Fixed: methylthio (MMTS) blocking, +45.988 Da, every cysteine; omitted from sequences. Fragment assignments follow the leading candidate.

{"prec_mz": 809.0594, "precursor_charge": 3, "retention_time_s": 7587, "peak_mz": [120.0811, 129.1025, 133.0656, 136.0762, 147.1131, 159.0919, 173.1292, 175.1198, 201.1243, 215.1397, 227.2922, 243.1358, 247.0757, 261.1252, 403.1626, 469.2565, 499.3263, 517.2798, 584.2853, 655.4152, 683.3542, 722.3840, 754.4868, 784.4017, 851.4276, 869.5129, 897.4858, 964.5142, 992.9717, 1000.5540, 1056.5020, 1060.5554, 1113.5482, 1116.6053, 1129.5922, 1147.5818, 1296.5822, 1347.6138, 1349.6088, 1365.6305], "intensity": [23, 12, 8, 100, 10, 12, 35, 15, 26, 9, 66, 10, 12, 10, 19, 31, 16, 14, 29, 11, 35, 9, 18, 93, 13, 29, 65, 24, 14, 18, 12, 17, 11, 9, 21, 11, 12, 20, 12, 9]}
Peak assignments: 120.0811 immonium F, 136.0762 immonium Y, 173.1292 int. TV-CO, 175.1198 y1, 201.1243 int. TV, 215.1397 int. TL, 247.0757 int. DM, 469.2565 y3, 584.2853 y4, 655.4152 b6, 683.3542 y5, 754.4868 b7, 784.4017 y6, 869.5129 b8, 897.4858 y7, 1000.5540 b9, 1060.5554 y8, 1129.5922 b10, 1147.5818 y9, 1296.5822 y10, 1347.6138 b12-H2O, 1365.6305 b12
ID: KATLQLVDMECSYLTVDFFR
Match confidence: 99%
Matched intensity: 69%
Precursor neutral mass: 2424.156 Da

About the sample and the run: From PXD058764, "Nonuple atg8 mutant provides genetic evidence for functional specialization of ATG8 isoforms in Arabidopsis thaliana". The sample under study is from Arabidopsis thaliana. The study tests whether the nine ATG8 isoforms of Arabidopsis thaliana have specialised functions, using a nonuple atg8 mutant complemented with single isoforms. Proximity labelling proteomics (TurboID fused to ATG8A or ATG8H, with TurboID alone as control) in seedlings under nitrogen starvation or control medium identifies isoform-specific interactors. enzyme=trypsin. Data were collected with HCD fragmentation on Orbitrap Exploris 480.